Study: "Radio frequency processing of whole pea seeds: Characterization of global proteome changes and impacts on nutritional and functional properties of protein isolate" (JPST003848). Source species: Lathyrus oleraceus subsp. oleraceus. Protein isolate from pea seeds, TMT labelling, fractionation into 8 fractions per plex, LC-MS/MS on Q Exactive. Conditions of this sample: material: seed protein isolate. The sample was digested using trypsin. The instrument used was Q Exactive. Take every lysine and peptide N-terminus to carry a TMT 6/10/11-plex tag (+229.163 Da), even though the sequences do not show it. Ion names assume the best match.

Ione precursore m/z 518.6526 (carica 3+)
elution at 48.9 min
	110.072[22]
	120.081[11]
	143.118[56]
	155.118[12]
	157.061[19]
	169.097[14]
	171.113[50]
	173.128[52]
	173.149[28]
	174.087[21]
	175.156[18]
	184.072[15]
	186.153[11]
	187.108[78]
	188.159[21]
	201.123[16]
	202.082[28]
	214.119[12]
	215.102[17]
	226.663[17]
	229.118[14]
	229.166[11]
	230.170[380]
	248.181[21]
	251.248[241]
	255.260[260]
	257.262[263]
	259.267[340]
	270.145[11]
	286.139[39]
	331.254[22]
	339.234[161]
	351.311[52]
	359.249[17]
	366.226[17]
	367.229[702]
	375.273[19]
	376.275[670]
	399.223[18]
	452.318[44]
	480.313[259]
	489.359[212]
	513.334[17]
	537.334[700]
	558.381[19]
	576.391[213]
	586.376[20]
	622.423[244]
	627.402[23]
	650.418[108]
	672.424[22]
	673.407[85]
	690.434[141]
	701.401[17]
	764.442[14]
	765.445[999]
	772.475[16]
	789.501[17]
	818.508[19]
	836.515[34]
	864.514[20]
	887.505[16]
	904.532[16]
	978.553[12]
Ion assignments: 376.275 -> y1 +K | 489.359 -> y2 +I | 576.391 -> y3 +S | 690.434 -> y4 +N | 789.501 -> y5 +V | 904.532 -> y6 +D | 367.229 -> b1 +H | 480.313 -> b2 +I | 537.334 -> b3 +G | 650.418 -> b4 +I | 765.445 -> b5 +D | 864.514 -> b6 +V | 978.553 -> b7 +N | 359.249 -> y1-NH3 | 558.381 -> y3-H2O | 672.424 -> y4-H2O | 673.407 -> y4-NH3 | 772.475 -> y5-NH3 | 887.505 -> y6-NH3 | 339.234 -> a1 | 452.318 -> a2 | 622.423 -> a4 | 836.515 -> a6 | 143.118 -> internal-IG-CO | 171.113 -> internal-IG | 173.128 -> internal-SI-CO | 174.087 -> internal-NS-CO | 184.072 -> internal-NS-H2O | 187.108 -> internal-DV-CO | 201.123 -> internal-SI | 202.082 -> internal-NS | 214.119 -> internal-VN | 215.102 -> internal-DV | 229.118 -> internal-ID | 286.139 -> internal-GID | 399.223 -> internal-IGID | 110.072 -> Imm-H | 230.170 -> cleaved tag
Likeliest peptide: HIGIDVNSIK
Match confidence: high
PTMs: only the fixed ones
Precursor error: +1.1 ppm
Share of listed intensity explained: 79%
Backbone bonds with an ion: 9 of 9